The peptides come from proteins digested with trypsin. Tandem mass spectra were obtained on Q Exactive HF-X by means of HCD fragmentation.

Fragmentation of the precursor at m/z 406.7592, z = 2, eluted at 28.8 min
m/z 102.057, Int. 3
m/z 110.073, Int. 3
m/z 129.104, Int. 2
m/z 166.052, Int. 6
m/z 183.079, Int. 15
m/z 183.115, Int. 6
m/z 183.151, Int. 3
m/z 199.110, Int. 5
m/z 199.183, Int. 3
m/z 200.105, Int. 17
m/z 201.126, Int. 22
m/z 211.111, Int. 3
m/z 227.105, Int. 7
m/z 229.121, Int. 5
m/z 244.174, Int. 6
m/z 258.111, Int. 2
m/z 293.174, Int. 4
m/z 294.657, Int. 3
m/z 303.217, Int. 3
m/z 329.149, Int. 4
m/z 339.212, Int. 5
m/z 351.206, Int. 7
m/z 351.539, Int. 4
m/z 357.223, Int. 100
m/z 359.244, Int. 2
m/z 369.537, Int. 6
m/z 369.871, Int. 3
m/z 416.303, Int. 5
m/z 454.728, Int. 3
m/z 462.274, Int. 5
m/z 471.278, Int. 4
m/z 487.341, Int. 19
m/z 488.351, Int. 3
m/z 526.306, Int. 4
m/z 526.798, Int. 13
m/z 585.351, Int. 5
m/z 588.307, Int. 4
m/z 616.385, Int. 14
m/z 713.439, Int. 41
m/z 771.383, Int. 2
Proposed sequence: VPEAIRK - high
PTMs: none
Elemental formula: C36H65N11O10
Theoretical neutral mass: 811.4916 Da
Precursor error: +15.1 ppm
Matched intensity: 55%
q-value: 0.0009
Precursor neutral mass: 811.504 Da
Order taken from the database: R6-K7
Assignments: 303.22: y2+ +RK | 416.30: y3+ +I | 487.34: y4+ +A | 244.17: y4++ | 616.39: y5+ +E | 713.44: y6+ +P | 357.22: y6++ | 129.10: y1-H2O+ | 199.11: internal PE-CO | 227.11: internal PE | 102.06: immonium E